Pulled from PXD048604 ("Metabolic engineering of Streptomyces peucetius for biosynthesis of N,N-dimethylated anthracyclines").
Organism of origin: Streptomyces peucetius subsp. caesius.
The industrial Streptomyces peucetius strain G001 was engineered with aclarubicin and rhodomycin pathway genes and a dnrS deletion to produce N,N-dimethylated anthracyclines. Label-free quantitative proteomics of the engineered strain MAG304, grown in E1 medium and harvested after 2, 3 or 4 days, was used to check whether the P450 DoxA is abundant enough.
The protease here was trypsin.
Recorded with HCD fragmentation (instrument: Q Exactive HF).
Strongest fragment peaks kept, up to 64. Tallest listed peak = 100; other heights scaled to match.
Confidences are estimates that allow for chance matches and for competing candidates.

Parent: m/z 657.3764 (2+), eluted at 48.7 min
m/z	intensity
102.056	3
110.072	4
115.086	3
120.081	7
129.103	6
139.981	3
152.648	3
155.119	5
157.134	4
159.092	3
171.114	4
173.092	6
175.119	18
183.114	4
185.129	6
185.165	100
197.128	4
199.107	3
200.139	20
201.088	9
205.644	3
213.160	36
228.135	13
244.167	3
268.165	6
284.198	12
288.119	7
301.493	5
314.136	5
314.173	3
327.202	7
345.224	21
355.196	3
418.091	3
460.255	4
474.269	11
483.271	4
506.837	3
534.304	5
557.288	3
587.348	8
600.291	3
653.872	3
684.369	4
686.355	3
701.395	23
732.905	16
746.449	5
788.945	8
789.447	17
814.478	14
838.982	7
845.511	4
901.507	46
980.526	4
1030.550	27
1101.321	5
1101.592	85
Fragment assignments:
- 175.119: y1 +R
- 345.224: y3 +GL
- 474.269: y4 +E
- 587.348: y5 +I
- 701.395: y6 +N
- 814.478: y7 +L
- 901.507: y8 +S
- 1030.550: y9 +E
- 1101.592: y10 +A
- 213.160: b2 +VI
- 284.198: b3 +A
- 684.369: y6-NH3
- 185.165: a2
- 157.134: int. IA-CO
- 171.114: int. GL
- 173.092: int. AE-CO
- 185.129: int. IA
- 200.139: int. LN-CO
- 201.088: int. AE
- 228.135: int. LN
- 288.119: int. AES
- 314.173: int. IAE
- 102.056: imm. E
Top candidate: VIAESLNIEGLR, probability 99%
Formula: C57H100N16O19; Theoretical neutral mass: 1312.7351 Da; Intensity explained: 73%; Bonds covered: 9 of 11; Taxon: Streptomyces peucetius; Order not fixed by the main ion series: V1-I2, G10-L11